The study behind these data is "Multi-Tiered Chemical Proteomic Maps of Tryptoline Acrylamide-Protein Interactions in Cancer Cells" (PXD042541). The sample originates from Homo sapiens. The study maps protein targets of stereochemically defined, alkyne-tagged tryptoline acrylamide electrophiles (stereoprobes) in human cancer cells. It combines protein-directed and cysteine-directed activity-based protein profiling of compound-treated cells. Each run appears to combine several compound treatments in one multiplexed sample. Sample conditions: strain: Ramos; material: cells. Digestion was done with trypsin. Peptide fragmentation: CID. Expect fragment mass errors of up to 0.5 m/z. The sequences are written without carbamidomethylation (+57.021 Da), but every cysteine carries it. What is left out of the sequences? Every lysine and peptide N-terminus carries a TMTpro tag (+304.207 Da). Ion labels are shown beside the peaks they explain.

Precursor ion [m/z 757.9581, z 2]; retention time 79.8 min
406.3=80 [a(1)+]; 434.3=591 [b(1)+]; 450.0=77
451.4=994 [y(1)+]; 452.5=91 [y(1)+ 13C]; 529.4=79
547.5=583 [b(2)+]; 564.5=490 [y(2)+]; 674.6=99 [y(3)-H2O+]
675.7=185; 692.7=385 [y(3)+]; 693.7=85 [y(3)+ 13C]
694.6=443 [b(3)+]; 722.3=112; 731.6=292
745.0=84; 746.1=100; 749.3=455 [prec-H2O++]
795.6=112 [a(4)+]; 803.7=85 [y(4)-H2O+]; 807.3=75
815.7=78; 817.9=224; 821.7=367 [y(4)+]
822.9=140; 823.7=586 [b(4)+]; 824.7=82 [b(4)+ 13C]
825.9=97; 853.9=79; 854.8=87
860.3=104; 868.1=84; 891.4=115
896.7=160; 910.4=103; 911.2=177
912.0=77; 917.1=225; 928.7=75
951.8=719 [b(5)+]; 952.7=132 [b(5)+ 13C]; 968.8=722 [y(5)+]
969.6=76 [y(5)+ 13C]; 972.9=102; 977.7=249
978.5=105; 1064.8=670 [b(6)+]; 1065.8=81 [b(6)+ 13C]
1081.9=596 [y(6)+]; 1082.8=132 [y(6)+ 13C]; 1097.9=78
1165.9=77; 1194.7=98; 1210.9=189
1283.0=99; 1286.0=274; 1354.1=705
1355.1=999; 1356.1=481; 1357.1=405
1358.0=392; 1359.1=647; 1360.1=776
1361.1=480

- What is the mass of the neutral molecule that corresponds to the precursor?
  The m/z less the proton mass (1.00728), all multiplied by 2, is 1513.902 Da.

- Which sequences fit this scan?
  ELFEQLK [0.99]

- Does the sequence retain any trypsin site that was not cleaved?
  There are none.

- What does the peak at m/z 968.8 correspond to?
  m/z: 968.8 | Ion: y(5)+ | Description: the last 5 residues (FEQLK), charge 1+